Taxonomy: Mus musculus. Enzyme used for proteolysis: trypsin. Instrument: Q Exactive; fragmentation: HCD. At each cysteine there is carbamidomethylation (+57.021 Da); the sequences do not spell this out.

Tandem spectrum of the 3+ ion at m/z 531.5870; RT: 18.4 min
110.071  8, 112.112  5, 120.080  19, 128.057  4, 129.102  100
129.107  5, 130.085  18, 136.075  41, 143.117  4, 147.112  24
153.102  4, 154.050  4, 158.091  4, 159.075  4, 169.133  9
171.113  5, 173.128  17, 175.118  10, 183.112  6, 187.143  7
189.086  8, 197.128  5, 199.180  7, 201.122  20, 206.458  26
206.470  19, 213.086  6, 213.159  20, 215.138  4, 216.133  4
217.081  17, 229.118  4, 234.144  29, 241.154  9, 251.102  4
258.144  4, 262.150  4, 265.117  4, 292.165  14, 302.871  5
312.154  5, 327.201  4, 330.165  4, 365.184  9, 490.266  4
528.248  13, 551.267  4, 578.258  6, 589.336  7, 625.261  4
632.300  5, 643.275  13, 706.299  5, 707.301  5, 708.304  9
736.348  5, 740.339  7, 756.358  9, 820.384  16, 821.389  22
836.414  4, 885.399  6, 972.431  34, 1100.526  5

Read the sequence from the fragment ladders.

The uncharged mass of the precursor at m/z 531.5870 (3+) is 1591.739 Da.

y series, read from the C-terminus, starting from water plus a proton (19.018):
y1 147.112: +128.094 = K
y2 234.144: +87.032 = S
y3 365.184: +131.040 = M
y4 528.248: +163.064 = Y
y5 643.275: +115.027 = D
y6 756.358: +113.083 = L/I
y7 885.399: +129.041 = E
y8 972.431: +87.032 = S
y9 1100.526: +128.095 = K
Delta (MH+ - last y): 492.22 = residues left unassigned

Beginning at a proton (1.007), read the b ions from the N-terminus:
b2 201.122: +200.115 = perhaps L/I + S, or T + V (order unknown)
b3 330.165: +129.043 = E

Between the cleavages of b 330.165 and y 1100.526, by the precursor mass: 163.06 = Y

What the steps support is <200.115>EYKSELDYMSK; they leave the rest open. Read L as L or I.

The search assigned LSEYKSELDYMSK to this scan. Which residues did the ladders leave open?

LS accounts for the 200.115 gap (calc. 200.116).
Peptide mass: 1591.744 Da (calculated).

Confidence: very high
Peak assignments: 147.11 is y1, 234.14 is y2, 365.18 is y3, 528.25 is y4, 643.28 is y5, 756.36 is y6, 885.40 is y7, 972.43 is y8, 1100.53 is y9, 632.30 is y10(2+), 740.34 is y12(2+), 201.12 is b2, 330.17 is b3, 129.10 is y1-18, 130.09 is y1-17, 216.13 is y2-18, 625.26 is y5-18, 183.11 is b2-18, 312.15 is b3-18, 173.13 is a2, 189.09 is int SE-28, 217.08 is int SE, 229.12 is int LD, 292.17 is int YK, 136.08 is Imm-Y